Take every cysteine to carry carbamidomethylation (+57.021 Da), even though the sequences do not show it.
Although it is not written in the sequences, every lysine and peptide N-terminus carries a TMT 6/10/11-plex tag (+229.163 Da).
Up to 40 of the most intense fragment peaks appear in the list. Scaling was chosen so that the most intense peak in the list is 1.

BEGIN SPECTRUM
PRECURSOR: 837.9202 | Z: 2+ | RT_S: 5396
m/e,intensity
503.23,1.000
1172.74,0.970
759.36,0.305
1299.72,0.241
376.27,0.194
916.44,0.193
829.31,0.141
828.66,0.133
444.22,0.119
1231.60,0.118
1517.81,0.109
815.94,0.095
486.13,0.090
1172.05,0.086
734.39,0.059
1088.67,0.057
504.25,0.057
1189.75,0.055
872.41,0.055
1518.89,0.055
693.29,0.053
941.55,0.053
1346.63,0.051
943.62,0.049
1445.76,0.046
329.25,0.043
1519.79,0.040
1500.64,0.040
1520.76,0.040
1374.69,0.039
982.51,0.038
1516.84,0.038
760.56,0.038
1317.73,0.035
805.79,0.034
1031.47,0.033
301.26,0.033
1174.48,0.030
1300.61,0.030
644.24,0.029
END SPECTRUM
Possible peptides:
* VDSLDIANDPACR [very strong]
Mods: only the fixed ones
Error: +0.8 ppm
Share of listed intensity explained: 66%
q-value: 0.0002
Source protein: Peptidyl-Asp metallopeptidase (PAPYR_9200, A0ABQ8U8Y9)
Location: 1049-1061
Observed mass: 1673.826 Da
Order not fixed by the main ion series: S3-L4, N8-D9, P10-C12
Annotated peaks:
  301.26 a1
  329.25 b1
  444.22 b2
  486.13 y4-NH3
  503.23 y4 or a3
  644.24 b4
  759.36 b5
  828.66 parent-H2O++
  872.41 b6
  916.44 y8
  943.62 b7
  1031.47 y9
  1172.74 b9
  1231.60 y11
  1346.63 y12
  1500.64 b12

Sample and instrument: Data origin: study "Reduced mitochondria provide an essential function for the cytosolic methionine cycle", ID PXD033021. The material is from Paratrimastix pyriformis. Sample conditions: material: cells; tmt channels: differential centrifugation subcellular fractions (LOPIT). Proteolytic enzyme: trypsin. Instrument = Orbitrap Fusion; fragmentation = CID. Expect fragment mass errors of up to 0.5 m/z.